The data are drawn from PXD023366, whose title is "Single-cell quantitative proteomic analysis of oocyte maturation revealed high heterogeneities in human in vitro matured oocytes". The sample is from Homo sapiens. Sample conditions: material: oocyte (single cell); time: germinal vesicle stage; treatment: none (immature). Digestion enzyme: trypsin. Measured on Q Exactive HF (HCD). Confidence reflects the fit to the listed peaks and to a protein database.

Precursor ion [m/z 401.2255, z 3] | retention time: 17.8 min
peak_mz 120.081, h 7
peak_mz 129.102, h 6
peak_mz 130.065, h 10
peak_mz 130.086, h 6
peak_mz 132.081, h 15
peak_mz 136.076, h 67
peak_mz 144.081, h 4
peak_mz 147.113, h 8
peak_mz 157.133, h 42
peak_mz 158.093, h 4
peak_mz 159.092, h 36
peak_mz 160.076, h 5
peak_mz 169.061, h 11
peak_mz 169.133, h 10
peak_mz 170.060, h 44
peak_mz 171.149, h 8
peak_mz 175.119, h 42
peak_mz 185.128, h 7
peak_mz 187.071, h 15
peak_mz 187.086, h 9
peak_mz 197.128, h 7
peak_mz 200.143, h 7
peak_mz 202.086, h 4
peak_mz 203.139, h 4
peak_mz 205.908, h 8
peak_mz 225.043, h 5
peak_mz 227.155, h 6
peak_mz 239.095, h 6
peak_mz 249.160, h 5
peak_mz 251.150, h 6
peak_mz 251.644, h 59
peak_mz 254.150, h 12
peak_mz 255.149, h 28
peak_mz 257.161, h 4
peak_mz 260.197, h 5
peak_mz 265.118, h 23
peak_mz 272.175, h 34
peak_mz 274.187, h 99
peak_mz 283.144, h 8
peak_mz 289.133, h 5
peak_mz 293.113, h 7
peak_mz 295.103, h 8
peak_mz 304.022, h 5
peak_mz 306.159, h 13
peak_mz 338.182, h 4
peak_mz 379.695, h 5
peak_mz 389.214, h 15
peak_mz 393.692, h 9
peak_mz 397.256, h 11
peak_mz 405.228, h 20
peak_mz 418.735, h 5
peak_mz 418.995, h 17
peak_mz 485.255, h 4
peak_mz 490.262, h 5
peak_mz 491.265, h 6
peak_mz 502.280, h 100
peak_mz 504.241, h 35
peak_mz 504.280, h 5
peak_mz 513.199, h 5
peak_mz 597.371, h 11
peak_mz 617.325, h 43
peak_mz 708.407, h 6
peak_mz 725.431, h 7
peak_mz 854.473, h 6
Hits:
1. ALYEQSLHIK (prob. 99%)
Modified residues: none | Mass error: +3.7 ppm | Share of listed intensity explained: 18% | Bond coverage: 7 of 9 | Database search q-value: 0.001 | Protein: COP9 signalosome complex subunit 2 (COPS2, P61201) | Location: 216-225 | Order not shown by the fragments: A1-L2, S6-L7
Fragment ions: y1-H2O+ (129.102); y1-NH3+ (130.086); immonium Y (136.076); y1+ (147.113); a2+ (157.133); b2+ (185.128); y2+ (260.197); y3+ (397.256); y7-H2O++ (418.735); y5+ (597.371); y6-NH3+ (708.407); y6+ (725.431); y7+ (854.473)